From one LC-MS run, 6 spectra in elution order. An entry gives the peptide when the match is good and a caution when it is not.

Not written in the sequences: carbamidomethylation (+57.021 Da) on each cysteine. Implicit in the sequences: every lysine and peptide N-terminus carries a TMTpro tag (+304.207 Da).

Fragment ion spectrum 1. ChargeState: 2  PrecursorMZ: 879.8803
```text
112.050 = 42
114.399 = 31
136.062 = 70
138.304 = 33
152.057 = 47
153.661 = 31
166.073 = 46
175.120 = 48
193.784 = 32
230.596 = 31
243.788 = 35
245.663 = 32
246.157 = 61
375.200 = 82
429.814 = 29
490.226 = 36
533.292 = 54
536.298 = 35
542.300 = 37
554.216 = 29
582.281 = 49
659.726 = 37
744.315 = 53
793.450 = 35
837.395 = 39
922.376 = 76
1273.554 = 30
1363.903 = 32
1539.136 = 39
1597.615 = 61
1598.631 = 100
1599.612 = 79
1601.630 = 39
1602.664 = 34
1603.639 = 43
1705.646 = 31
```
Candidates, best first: {"SGSGEDESSEDEAR": 0.90}
Labelled peaks:
```text
112.050 = 42 <?>
114.399 = 31 <?>
136.062 = 70 <?>
138.304 = 33 <?>
152.057 = 47 <?>
153.661 = 31 <?>
166.073 = 46 <?>
175.120 = 48 <y1>
193.784 = 32 <?>
230.596 = 31 <?>
243.788 = 35 <?>
245.663 = 32 <?>
246.157 = 61 <y2>
375.200 = 82 <y3>
429.814 = 29 <?>
490.226 = 36 <y4>
533.292 = 54 <?>
536.298 = 35 <b3>
542.300 = 37 <?>
554.216 = 29 <?>
582.281 = 49 <?>
659.726 = 37 <?>
744.315 = 53 <?>
793.450 = 35 <?>
837.395 = 39 <b6>
922.376 = 76 <y8>
1273.554 = 30 <?>
1363.903 = 32 <?>
1539.136 = 39 <?>
1597.615 = 61 <?>
1598.631 = 100 <?>
1599.612 = 79 <?>
1601.630 = 39 <?>
1602.664 = 34 <?>
1603.639 = 43 <?>
1705.646 = 31 <?>
```

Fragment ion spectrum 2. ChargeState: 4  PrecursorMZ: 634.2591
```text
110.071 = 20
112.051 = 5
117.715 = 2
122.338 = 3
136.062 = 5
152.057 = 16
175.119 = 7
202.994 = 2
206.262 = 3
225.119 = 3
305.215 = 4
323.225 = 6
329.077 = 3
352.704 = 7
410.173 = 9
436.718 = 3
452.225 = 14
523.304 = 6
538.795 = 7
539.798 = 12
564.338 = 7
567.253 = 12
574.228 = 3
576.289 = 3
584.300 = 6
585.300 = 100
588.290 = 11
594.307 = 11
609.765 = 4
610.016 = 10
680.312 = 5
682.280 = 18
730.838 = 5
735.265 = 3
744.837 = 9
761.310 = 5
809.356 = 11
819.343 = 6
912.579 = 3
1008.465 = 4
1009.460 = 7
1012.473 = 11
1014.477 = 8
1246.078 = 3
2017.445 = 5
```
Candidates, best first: {"RQDNQNDDS[Phospho]EEHDDGGYR": 0.99}
Labelled peaks:
```text
110.071 = 20 <immonium H>
112.051 = 5 <?>
117.715 = 2 <?>
122.338 = 3 <?>
136.062 = 5 <?>
152.057 = 16 <?>
175.119 = 7 <y1>
202.994 = 2 <?>
206.262 = 3 <?>
225.119 = 3 <?>
305.215 = 4 <whole tag>
323.225 = 6 <?>
329.077 = 3 <?>
352.704 = 7 <b3^2>
410.173 = 9 <y7^2>
436.718 = 3 <?>
452.225 = 14 <y4>
523.304 = 6 <?>
538.795 = 7 <?>
539.798 = 12 <?>
564.338 = 7 <?>
567.253 = 12 <y5>
574.228 = 3 <?>
576.289 = 3 <?>
584.300 = 6 <?>
585.300 = 100 <?>
588.290 = 11 <b7^2>
594.307 = 11 <?>
609.765 = 4 <precursor-98^4>
610.016 = 10 <?>
680.312 = 5 <b9-98^2>
682.280 = 18 <y6>
730.838 = 5 <?>
735.265 = 3 <?>
744.837 = 9 <b10-98^2>
761.310 = 5 <?>
809.356 = 11 <b11-98^2>
819.343 = 6 <y7>
912.579 = 3 <?>
1008.465 = 4 <?>
1009.460 = 7 <?>
1012.473 = 11 <?>
1014.477 = 8 <?>
1246.078 = 3 <?>
2017.445 = 5 <?>
```

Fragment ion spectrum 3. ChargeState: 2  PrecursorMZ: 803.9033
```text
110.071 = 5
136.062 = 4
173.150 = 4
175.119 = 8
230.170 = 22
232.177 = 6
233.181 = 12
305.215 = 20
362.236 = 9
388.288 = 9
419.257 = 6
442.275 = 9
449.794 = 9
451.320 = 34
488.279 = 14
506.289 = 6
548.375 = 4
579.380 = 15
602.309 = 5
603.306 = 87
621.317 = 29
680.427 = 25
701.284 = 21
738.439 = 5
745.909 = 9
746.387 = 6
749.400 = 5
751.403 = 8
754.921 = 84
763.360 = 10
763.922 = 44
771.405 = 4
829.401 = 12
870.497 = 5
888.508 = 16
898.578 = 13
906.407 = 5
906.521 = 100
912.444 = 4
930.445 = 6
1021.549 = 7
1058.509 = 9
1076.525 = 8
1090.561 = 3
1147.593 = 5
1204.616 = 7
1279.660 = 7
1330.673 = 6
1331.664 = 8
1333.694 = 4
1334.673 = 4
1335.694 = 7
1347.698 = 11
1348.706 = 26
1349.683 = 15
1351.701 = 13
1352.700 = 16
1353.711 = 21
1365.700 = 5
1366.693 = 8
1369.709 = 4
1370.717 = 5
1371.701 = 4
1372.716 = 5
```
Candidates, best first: {"NS[Phospho]DPLQPQAPR": 0.30, "anything else": 0.70}
Labelled peaks:
```text
110.071 = 5 <?>
136.062 = 4 <?>
173.150 = 4 <?>
175.119 = 8 <y1>
230.170 = 22 <?>
232.177 = 6 <?>
233.181 = 12 <?>
305.215 = 20 <whole tag>
362.236 = 9 <?>
388.288 = 9 <?>
419.257 = 6 <b1>
442.275 = 9 <?>
449.794 = 9 <?>
451.320 = 34 <?>
488.279 = 14 <b2-98>
506.289 = 6 <?>
548.375 = 4 <?>
579.380 = 15 <?>
602.309 = 5 <?>
603.306 = 87 <b3-98>
621.317 = 29 <?>
680.427 = 25 <?>
701.284 = 21 <b3>
738.439 = 5 <?>
745.909 = 9 <?>
746.387 = 6 <?>
749.400 = 5 <?>
751.403 = 8 <?>
754.921 = 84 <precursor-98^2>
763.360 = 10 <?>
763.922 = 44 <?>
771.405 = 4 <?>
829.401 = 12 <?>
870.497 = 5 <?>
888.508 = 16 <?>
898.578 = 13 <?>
906.407 = 5 <?>
906.521 = 100 <y8>
912.444 = 4 <?>
930.445 = 6 <?>
1021.549 = 7 <y9>
1058.509 = 9 <?>
1076.525 = 8 <?>
1090.561 = 3 <y10-98>
1147.593 = 5 <?>
1204.616 = 7 <?>
1279.660 = 7 <?>
1330.673 = 6 <?>
1331.664 = 8 <?>
1333.694 = 4 <?>
1334.673 = 4 <?>
1335.694 = 7 <?>
1347.698 = 11 <?>
1348.706 = 26 <?>
1349.683 = 15 <?>
1351.701 = 13 <?>
1352.700 = 16 <?>
1353.711 = 21 <?>
1365.700 = 5 <?>
1366.693 = 8 <?>
1369.709 = 4 <?>
1370.717 = 5 <?>
1371.701 = 4 <?>
1372.716 = 5 <?>
```

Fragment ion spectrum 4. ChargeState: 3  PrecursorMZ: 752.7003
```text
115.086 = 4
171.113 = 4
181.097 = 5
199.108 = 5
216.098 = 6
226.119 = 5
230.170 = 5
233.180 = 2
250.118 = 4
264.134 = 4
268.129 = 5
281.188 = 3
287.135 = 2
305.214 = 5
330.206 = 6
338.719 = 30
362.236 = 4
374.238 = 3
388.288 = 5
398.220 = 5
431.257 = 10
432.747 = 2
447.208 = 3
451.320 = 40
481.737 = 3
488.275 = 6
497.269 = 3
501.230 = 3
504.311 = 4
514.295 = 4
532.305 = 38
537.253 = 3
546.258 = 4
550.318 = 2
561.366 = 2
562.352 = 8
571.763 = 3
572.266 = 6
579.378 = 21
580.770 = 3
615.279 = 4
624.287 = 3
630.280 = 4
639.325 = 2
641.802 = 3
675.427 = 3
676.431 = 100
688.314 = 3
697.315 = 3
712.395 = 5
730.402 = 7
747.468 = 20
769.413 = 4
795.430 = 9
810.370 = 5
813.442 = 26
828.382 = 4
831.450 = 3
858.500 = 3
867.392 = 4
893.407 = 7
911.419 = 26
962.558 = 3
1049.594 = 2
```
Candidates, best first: {"GVTMVS[Phospho]PST[Phospho]AGGPAQK": 0.20, "GVTMVS[Phospho]PS[Phospho]TAGGPAQK": 0.15, "anything else": 0.65}
The fragments leave the site open.
Labelled peaks, taking the likeliest candidate:
```text
115.086 = 4 <?>
171.113 = 4 <?>
181.097 = 5 <?>
199.108 = 5 <?>
216.098 = 6 <?>
226.119 = 5 <int GPA>
230.170 = 5 <?>
233.180 = 2 <?>
250.118 = 4 <?>
264.134 = 4 <?>
268.129 = 5 <?>
281.188 = 3 <?>
287.135 = 2 <?>
305.214 = 5 <whole tag>
330.206 = 6 <?>
338.719 = 30 <?>
362.236 = 4 <b1>
374.238 = 3 <y4^2>
388.288 = 5 <?>
398.220 = 5 <?>
431.257 = 10 <y6^2>
432.747 = 2 <?>
447.208 = 3 <?>
451.320 = 40 <y1>
481.737 = 3 <?>
488.275 = 6 <?>
497.269 = 3 <?>
501.230 = 3 <?>
504.311 = 4 <?>
514.295 = 4 <?>
532.305 = 38 <?>
537.253 = 3 <?>
546.258 = 4 <?>
550.318 = 2 <?>
561.366 = 2 <y2-18>
562.352 = 8 <b3>
571.763 = 3 <?>
572.266 = 6 <?>
579.378 = 21 <y2>
580.770 = 3 <?>
615.279 = 4 <?>
624.287 = 3 <?>
630.280 = 4 <?>
639.325 = 2 <?>
641.802 = 3 <?>
675.427 = 3 <?>
676.431 = 100 <?>
688.314 = 3 <?>
697.315 = 3 <?>
712.395 = 5 <?>
730.402 = 7 <?>
747.468 = 20 <y4>
769.413 = 4 <?>
795.430 = 9 <?>
810.370 = 5 <?>
813.442 = 26 <?>
828.382 = 4 <?>
831.450 = 3 <?>
858.500 = 3 <?>
867.392 = 4 <?>
893.407 = 7 <?>
911.419 = 26 <?>
962.558 = 3 <?>
1049.594 = 2 <?>
```

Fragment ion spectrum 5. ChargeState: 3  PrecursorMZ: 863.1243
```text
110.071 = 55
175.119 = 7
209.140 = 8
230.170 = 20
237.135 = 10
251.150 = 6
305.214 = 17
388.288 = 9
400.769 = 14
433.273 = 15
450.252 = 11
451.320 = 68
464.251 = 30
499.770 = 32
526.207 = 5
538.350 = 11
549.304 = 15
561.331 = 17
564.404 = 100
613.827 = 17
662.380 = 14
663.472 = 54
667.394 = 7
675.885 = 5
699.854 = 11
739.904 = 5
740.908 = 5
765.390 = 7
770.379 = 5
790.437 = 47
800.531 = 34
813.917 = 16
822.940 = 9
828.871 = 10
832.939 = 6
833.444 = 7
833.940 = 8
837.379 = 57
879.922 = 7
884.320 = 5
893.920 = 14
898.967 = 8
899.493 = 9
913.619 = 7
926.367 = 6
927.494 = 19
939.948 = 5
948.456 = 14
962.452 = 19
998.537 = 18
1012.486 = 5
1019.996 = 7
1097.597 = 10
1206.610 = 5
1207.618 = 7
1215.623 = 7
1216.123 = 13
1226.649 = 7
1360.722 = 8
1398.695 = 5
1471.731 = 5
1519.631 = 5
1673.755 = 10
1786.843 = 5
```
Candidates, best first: not identified

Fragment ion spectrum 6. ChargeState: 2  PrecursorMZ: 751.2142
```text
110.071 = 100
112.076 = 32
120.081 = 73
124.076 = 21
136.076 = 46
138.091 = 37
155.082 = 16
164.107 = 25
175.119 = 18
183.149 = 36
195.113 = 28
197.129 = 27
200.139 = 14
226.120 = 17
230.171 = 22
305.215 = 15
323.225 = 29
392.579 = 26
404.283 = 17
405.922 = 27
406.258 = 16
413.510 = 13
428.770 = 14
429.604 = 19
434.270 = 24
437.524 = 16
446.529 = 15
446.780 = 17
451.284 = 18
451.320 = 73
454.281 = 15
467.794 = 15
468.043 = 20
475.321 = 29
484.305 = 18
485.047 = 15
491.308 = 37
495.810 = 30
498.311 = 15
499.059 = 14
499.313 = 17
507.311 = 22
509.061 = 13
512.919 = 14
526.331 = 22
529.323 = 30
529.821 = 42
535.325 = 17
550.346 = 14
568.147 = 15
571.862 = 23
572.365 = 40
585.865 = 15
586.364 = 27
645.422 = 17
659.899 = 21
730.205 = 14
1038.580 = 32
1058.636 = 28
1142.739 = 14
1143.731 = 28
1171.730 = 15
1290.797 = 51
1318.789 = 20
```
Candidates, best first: no confident match

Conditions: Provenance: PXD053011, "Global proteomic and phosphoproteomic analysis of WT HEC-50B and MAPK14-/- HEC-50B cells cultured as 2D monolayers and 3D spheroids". The analysed material came from Homo sapiens. Sample details: strain: HEC-50B; material: cells; time: 12 days culture; extract: phosphopeptides (Fe-NTA enrichment); mixed conditions: wild type and MAPK14 knockout, 2D monolayer and 3D spheroid; fraction: 1. Enzymatic digestion was performed using trypsin. Instrument: Orbitrap Exploris 480, HCD.